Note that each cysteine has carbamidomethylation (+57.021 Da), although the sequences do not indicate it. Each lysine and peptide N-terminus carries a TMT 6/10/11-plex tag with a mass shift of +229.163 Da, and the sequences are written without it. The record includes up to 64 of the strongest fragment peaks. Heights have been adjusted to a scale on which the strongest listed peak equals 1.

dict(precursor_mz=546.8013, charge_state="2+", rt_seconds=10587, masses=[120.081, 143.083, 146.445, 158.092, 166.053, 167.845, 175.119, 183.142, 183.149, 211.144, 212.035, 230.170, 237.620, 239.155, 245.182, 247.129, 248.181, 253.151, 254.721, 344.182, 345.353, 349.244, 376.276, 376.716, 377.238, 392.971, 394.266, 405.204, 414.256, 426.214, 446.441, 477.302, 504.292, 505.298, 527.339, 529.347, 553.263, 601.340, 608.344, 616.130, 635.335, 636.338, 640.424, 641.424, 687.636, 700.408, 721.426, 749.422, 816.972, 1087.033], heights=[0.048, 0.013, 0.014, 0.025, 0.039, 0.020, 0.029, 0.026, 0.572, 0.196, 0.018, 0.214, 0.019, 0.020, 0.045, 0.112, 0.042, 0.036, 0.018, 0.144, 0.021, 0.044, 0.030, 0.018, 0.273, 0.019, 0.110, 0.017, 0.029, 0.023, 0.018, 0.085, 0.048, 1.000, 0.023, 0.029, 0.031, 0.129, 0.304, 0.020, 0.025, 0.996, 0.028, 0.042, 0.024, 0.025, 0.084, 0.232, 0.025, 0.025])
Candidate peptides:
- FQMIPLD (0.90)
Formula: C48[13C]4H82N9[15N]O13S | Precursor mass error: -0.7 ppm | Explained intensity: 79% | Bonds covered: 5 of 6 | From protein: Thrombospondin-1 (THBS1, P07996) | Position in protein: 960-966 | Order taken from the database: L6-D7
Marked peaks: 120.081 (F immonium) | 183.149 (int IP-28) | 211.144 (int IP) | 230.170 (whole tag) | 247.129 (y2) | 344.182 (y3) | 349.244 (a1) | 377.238 (b1) | 477.302 (a2) | 505.298 (b2) | 608.344 (a3) | 636.338 (b3) | 721.426 (a4) | 749.422 (b4)

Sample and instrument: Derived from Homo sapiens. The sample: material: lung tissue; clinical group: never-smoker lung adenocarcinoma without EGFR or ALK alteration; extract: tryptic peptides, high-pH reversed-phase fraction, global proteome; fraction: 11. Protease: trypsin. Fragmentation: HCD; instrument: Q Exactive.